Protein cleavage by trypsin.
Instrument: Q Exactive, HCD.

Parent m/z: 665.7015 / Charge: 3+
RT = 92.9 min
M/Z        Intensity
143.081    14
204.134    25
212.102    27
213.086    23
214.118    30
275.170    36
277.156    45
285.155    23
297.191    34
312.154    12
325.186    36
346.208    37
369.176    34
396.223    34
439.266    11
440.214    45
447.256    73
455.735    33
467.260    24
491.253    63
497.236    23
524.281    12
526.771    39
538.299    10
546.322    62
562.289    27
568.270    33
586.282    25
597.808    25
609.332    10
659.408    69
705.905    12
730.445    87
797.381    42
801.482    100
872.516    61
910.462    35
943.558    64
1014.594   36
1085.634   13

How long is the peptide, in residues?
A total of 24 residues.

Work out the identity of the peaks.
204.13 (y2 +GK), 275.17 (y3 +A), 346.21 (y4 +A), 447.26 (y5 +T), 546.32 (y6 +V), 659.41 (y7 +L), 730.45 (y8 +A), 801.48 (y9 +A), 872.52 (y10 +A), 943.56 (y11 +A), 1014.59 (y12 +A), 1085.63 (y13 +A), 586.28 (b7), 797.38 (b10 +PGG), 910.46 (b11 +L), 213.09 (b2-H2O), 312.15 (b3-H2O), 369.18 (b4-H2O), 440.21 (b5-H2O), 497.24 (b6-H2O), 568.27 (b7-H2O), 143.08 (internal AA), 212.10 (internal PGG), 214.12 (internal AAA), 285.16 (internal VGAG), 325.19 (internal PGGL), 396.22 (internal PGGLA), 467.26 (internal PGGLAA)

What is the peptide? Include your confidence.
{"ETVGAGAPGGLAAAAAALVTAAGK": 0.99}

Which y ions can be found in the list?
y2, y3, y4, y5, y6, y7, y8, y9, y10, y11, y12 and y13.

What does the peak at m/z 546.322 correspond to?
The peak at m/z 546.322 is assigned to y6, which represents the last 6 residues (VTAAGK), charge 1+.

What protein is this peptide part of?
Uncharacterized protein (THSYN_15395, A0A2K8U9C6), residues 320 to 343.